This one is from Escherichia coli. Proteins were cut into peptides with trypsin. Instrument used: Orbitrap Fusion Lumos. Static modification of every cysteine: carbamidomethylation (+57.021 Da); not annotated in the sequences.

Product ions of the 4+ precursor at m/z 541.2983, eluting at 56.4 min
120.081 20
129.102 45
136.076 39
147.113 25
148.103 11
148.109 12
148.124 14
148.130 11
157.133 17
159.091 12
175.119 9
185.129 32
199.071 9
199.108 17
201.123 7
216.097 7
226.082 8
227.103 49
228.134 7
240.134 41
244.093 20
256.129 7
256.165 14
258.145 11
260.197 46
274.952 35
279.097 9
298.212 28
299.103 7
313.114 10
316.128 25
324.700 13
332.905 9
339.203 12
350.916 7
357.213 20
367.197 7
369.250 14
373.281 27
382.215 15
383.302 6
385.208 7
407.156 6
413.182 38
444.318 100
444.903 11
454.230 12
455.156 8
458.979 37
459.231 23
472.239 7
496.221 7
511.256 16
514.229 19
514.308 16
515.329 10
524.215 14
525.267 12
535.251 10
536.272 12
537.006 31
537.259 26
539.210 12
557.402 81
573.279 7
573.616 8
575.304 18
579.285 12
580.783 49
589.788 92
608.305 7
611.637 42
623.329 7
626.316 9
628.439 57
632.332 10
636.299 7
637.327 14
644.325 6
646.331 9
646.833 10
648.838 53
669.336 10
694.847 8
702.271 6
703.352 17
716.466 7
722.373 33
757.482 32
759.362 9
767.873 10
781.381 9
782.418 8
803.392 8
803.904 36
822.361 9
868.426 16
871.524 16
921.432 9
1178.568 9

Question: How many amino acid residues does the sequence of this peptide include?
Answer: The peptide has 19 residues.

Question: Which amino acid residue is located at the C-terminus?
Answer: K = lysine.

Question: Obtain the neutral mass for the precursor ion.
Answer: 2161.164 Da; that is (m/z − 1.00728) times 4.

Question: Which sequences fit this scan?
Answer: EKVDATKQYDINEAIALLK
Confidence: 99%

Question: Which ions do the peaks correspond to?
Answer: y1-H2O = 129.10, immonium Y = 136.08, y1 = 147.11, int AI-CO = 157.13, int AI = 185.13, int NE-CO = 216.10, int NE-H2O = 226.08, int IN = 228.13, b2-H2O = 240.13, int NE = 244.09, int AIA = 256.17, b2 = 258.15, y2 = 260.20, int YD = 279.10, int IAL = 298.21, b3-H2O = 339.20, b3 = 357.21, int AIAL = 369.25, y3 = 373.28, int EAIA = 385.21, int QYD = 407.16, y4 = 444.32, b4-H2O = 454.23, b4 = 472.24, b5-H2O = 525.27, int KQYD = 535.25, y5 = 557.40, b10-H2O++ = 580.78, b10++ = 589.79, b6-H2O = 626.32, y6 = 628.44, b11-H2O++ = 637.33, b6 = 644.33, b11++ = 646.33, b11++ 13C = 646.83, b12++ = 703.35, y7 = 757.48, b13-NH3++ = 759.36, b13++ = 767.87, b14++ = 803.39, y8 = 871.52, b10 = 1178.57

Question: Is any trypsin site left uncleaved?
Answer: Missed sites: 2, after K2 and K7.

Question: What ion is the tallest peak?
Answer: m/z 444.318 is identified as y4, representing the last 4 residues (ALLK), charge 1+.

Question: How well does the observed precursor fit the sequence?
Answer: The error is +0.5 ppm relative to the theoretical m/z of 541.2980.